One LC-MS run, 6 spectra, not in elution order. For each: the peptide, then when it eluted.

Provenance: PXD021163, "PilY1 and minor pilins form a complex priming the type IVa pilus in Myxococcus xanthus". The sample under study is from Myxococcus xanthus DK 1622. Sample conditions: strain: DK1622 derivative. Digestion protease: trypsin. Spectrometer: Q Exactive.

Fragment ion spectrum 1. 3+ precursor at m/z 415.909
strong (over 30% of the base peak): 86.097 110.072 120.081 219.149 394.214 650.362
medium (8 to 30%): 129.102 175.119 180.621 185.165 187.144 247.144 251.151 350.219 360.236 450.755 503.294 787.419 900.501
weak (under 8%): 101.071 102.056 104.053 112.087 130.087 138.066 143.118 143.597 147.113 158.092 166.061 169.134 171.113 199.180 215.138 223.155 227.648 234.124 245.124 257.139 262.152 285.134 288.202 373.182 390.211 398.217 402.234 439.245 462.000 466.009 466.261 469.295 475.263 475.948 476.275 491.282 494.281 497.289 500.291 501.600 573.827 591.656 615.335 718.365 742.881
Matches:
* VFVLHFIQSR	99%
Ion assignments: immonium L/I at 86.097 | immonium Q at 101.071 | immonium H at 110.072 | immonium R-NH3 at 112.087 | immonium F at 120.081 | y1-NH3 at 158.092 | y1 at 175.119 | a2 at 219.149 | internal LH-CO at 223.155 | y2-NH3 at 245.124 | b2 at 247.144 | internal LH at 251.151 | internal HF-CO at 257.139 | y2 at 262.152 | internal HF at 285.134 | internal VLH at 350.219 | y3-NH3 at 373.182 | y3 at 390.211 | y6 2+ at 394.214 | internal LHF at 398.217 | y7 2+ at 450.755 | y8-H2O 2+ at 491.282 | internal FVLH at 497.289 | y8 2+ at 500.291 | y4 at 503.294 | y9 2+ at 573.827 | y5 at 650.362 | y6 at 787.419 | y7 at 900.501
Eluted at 66.7 min

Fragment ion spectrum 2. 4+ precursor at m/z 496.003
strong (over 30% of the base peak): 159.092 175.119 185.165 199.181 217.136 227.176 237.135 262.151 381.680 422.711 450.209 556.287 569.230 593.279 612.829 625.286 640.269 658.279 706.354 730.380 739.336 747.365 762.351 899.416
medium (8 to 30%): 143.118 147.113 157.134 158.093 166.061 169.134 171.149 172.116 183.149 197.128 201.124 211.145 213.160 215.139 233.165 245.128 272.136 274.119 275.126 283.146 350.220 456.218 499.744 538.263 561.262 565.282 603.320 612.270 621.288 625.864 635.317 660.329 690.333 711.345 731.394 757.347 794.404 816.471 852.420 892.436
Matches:
* EADRDAVLLVHHSFESR	99%
Ion assignments: y1-NH3 at 158.093 | y1 at 175.119 | internal VL-CO at 185.165 | internal LL-CO at 199.181 | internal VL at 213.160 | internal LL at 227.176 | internal VH at 237.135 | y2-NH3 at 245.128 | y2 at 262.151 | internal DR at 272.136 | internal HH at 275.126 | internal LVH at 350.220 | y6 2+ at 381.680 | y7 2+ at 450.209 | y8 2+ at 499.744 | y4 at 538.263 | y9 2+ at 556.287 | b5-H2O at 569.230 | y10 2+ at 612.829 | b6-H2O at 640.269 | b6 at 658.279 | b7-H2O at 739.336 | b7 at 757.347 | y6 at 762.351 | b8-H2O at 852.420 | y7 at 899.416
Eluted at 40.6 min

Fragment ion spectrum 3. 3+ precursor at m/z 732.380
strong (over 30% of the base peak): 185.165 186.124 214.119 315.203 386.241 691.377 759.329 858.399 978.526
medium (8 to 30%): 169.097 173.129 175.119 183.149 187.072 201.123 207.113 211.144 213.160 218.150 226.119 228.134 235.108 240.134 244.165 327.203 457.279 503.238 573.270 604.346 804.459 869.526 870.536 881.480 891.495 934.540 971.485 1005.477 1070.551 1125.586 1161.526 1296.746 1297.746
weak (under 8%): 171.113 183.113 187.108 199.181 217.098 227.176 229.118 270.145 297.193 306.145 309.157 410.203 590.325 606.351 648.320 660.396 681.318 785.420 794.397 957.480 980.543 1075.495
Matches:
* VLPPNTYGEVFSSLSFAAPAK	90%
Ion assignments: internal AP at 169.097 | internal LP-CO at 183.149 | a2 at 185.165 | internal GE at 187.072 | y2-NH3 at 201.123 | internal FS-CO at 207.113 | internal LP at 211.144 | b2 at 213.160 | internal FS-H2O at 217.098 | y2 at 218.150 | internal EV at 229.118 | internal FS at 235.108 | internal AAP at 240.134 | y3-H2O at 297.193 | internal SFA at 306.145 | internal PPN at 309.157 | y3 at 315.203 | y4 at 386.241 | internal PPNT at 410.203 | y5 at 457.279 | internal PPNTY at 573.270 | y6 at 604.346 | y7 at 691.377 | b7 at 785.420 | y8 at 804.459 | y9 at 891.495 | b9 at 971.485 | y10 at 978.526 | b10 at 1070.551 | y11 at 1125.586
Eluted at 96.4 min

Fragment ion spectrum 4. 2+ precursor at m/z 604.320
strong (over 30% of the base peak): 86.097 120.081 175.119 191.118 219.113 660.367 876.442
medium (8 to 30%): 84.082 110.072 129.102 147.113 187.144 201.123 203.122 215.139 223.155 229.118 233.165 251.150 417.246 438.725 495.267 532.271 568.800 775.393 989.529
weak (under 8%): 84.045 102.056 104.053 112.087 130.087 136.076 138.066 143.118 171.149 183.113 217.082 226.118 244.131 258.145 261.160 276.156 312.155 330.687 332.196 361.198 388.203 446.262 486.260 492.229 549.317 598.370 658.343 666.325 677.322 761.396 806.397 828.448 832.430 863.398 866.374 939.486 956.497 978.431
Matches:
* AFITDKDLER	99%
Ion assignments: immonium E-H2O at 84.045 | immonium K-NH3 at 84.082 | immonium L/I at 86.097 | immonium E at 102.056 | immonium R-NH3 at 112.087 | immonium F at 120.081 | y1 at 175.119 | internal IT-CO at 187.144 | a2 at 191.118 | internal DL-CO at 201.123 | internal IT at 215.139 | internal TD at 217.082 | b2 at 219.113 | internal DL at 229.118 | internal FI-CO at 233.165 | internal DK at 244.131 | internal FI at 261.160 | y5 2+ at 330.687 | b3 at 332.196 | y6 2+ at 388.203 | y3 at 417.246 | y7 2+ at 438.725 | y8-H2O 2+ at 486.260 | y8 2+ at 495.267 | y4 at 532.271 | y9 2+ at 568.800 | y5 at 660.367 | y6 at 775.393 | y7 at 876.442 | y8 at 989.529
Likely co-fragmented peptide: HLQGLPDVAEK, charge 2, m/z 603.83; its peaks: y1 at 147.113 | b2 at 251.150 | y2 at 276.156 | y4 at 446.262 | b5 at 549.317 | y6 at 658.343 | b7 at 761.396 | y8 at 828.448
Eluted at 35.3 min

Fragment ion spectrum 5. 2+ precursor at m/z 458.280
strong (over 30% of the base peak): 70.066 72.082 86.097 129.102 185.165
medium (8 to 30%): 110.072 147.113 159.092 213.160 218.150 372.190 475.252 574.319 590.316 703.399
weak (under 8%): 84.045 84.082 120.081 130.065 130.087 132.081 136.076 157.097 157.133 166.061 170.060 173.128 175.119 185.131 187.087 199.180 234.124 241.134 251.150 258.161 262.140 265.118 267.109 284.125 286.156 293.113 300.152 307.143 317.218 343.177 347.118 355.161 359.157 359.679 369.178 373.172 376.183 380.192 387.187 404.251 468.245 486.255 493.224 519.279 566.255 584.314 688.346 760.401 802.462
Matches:
* LVLADSVAK	99%
Ion assignments: immonium V at 72.082 | immonium K-NH3 at 84.082 | immonium L/I at 86.097 | y1-H2O at 129.102 | y1-NH3 at 130.087 | y1 at 147.113 | a2 at 185.165 | b2 at 213.160 | y2 at 218.150 | y3 at 317.218 | internal ADSV at 373.172 | internal LADS at 387.187 | y4 at 404.251 | y5 at 519.279 | y6 at 590.316 | y7 at 703.399 | y8 at 802.462
Eluted at 36.1 min

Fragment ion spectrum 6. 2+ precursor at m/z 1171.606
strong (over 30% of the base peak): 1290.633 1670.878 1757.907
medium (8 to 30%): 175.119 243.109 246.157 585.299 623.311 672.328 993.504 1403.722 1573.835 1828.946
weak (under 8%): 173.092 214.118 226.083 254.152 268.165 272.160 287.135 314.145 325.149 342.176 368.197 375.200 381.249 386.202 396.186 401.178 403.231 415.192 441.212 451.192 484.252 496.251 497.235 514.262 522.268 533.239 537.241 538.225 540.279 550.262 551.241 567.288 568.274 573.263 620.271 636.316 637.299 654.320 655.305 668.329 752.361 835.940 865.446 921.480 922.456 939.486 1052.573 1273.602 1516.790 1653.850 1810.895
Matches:
* TAVNQASPGLLPAEQLETFEAR	99%
Ion assignments: b2 at 173.092 | y1 at 175.119 | internal VN at 214.118 | internal NQ at 243.109 | y2 at 246.157 | b3-H2O at 254.152 | internal PGL at 268.165 | b3 at 272.160 | internal QAS at 287.135 | internal NQA at 314.145 | internal VNQ at 342.176 | b4-H2O at 368.197 | y3 at 375.200 | internal PGLL at 381.249 | b4 at 386.202 | internal NQAS at 401.178 | b5-H2O at 496.251 | b5-NH3 at 497.235 | b5 at 514.262 | y4 at 522.268 | b6-H2O at 567.288 | b6-NH3 at 568.274 | b6 at 585.299 | y5 at 623.311 | y11-NH3 2+ at 637.299 | b7-H2O at 654.320 | b7-NH3 at 655.305 | internal PAEQLE at 668.329 | b7 at 672.328 | y6 at 752.361 | y15 2+ at 835.940 | y7 at 865.446 | b10-H2O at 921.480 | b10-NH3 at 922.456 | b10 at 939.486 | y8 at 993.504 | b11 at 1052.573 | y11-NH3 at 1273.602 | y11 at 1290.633 | y12 at 1403.722 | y13 at 1516.790 | y14 at 1573.835 | y15-NH3 at 1653.850 | y15 at 1670.878 | y16 at 1757.907 | y17 at 1828.946
Eluted at 82.6 min